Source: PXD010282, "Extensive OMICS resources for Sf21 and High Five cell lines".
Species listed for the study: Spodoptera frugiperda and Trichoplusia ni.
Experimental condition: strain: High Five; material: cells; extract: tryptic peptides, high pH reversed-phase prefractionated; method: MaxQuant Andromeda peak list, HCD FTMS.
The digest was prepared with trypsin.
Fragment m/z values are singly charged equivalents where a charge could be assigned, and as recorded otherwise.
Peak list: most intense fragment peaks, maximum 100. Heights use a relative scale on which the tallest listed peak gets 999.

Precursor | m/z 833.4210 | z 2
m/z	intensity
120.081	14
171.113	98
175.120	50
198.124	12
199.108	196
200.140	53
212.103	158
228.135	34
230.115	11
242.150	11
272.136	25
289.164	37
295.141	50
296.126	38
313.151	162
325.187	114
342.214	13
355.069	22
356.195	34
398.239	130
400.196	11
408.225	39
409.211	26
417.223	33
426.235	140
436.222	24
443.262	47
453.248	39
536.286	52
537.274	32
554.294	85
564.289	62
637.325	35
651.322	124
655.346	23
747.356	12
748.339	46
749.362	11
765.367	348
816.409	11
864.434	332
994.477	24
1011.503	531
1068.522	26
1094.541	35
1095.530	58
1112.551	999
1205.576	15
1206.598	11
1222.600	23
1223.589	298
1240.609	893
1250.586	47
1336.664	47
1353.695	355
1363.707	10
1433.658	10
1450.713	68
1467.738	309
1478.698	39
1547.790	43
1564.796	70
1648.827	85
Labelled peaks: 175.120 y_1+ +R; 289.164 y_2+ +N; 417.223 y_3+ +Q; 564.289 y_4+ +F; 651.322 y_5+ +S; 765.367 y_6+ +N; 864.434 y_7+ +V; 1011.503 y_8+ +F; 1112.551 y_9+ +T; 1240.609 y_10+ +Q; 1353.695 y_11+ +L; 1467.738 y_12+ +N; 1564.796 y_13+ +P; 199.108 b_2+ +TP; 313.151 b_3+ +N; 426.235 b_4+ +L; 554.294 b_5+ +Q; 655.346 b_6+ +T; 272.136 y_2-NH3+; 400.196 y_3-NH3+; 747.356 y_6-H2O+; 748.339 y_6-NH3+; 994.477 y_8-NH3+; 1094.541 y_9-H2O+; 1095.530 y_9-NH3+; 1222.600 y_10-H2O+; 1223.589 y_10-NH3+; 1336.664 y_11-NH3+; 1450.713 y_12-NH3+; 295.141 b_3-H2O+; 296.126 b_3-NH3+; 408.225 b_4-H2O+; 409.211 b_4-NH3+; 536.286 b_5-H2O+; 171.113 a_2+; 398.239 a_4+; 200.140 internal-NL-CO; 212.103 internal-PN; 228.135 internal-NL; 230.115 internal-QT; 242.150 internal-LQ; 325.187 internal-PNL; 356.195 internal-NLQ; 453.248 internal-PNLQ; 120.081 immonium F
Candidates: {"TPNLQTFVNSFQNR": "99%"}
Formula: C73H112N22O23 | Share of listed intensity explained: 93% | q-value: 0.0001